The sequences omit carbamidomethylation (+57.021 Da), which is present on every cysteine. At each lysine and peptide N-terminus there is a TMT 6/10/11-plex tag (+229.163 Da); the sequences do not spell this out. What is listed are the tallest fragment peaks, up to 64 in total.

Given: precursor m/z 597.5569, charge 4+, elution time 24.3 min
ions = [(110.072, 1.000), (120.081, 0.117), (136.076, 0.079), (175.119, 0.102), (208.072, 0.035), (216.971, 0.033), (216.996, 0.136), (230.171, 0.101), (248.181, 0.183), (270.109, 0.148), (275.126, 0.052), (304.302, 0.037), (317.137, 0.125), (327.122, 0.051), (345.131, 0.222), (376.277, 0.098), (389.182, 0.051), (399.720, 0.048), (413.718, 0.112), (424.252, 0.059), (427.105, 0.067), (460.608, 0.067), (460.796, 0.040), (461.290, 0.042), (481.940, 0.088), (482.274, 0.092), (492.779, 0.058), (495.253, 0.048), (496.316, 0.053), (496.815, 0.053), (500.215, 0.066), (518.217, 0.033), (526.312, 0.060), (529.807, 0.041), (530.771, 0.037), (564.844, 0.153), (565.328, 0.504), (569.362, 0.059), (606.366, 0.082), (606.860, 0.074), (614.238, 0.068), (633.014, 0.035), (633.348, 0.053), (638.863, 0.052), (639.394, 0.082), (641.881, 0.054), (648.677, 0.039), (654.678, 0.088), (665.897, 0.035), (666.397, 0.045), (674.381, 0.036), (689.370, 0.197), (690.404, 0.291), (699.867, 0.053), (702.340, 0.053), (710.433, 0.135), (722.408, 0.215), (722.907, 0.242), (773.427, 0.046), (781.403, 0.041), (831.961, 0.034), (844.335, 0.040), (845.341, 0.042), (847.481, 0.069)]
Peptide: SGVTDHYALDDHHALHLTR - almost certain
Modified residues: only the fixed ones
Theoretical neutral mass: 2386.1981 Da
Cleavages seen: 10 of 18
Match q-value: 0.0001
Fragment ions: H immonium at 110.072; Y immonium at 136.076; y1 at 175.119; whole tag at 230.171; b6^2 at 413.718; y7^2 at 424.252; y8^2 at 492.779; b7^2 at 495.253; y4 at 526.312; b8^2 at 530.771; y5 at 639.394; b5 at 689.370; y12^2 at 699.867; b11^2 at 702.340; y6 at 710.433; y13^2 at 781.403; y7 at 847.481

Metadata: The specimen is from Rattus norvegicus. Experimental condition: material: adenohypophysis; multiplexed conditions: negative control and GnRH (gonadorelin) treated. The protease here was trypsin. Data were collected with HCD fragmentation on Q Exactive HF.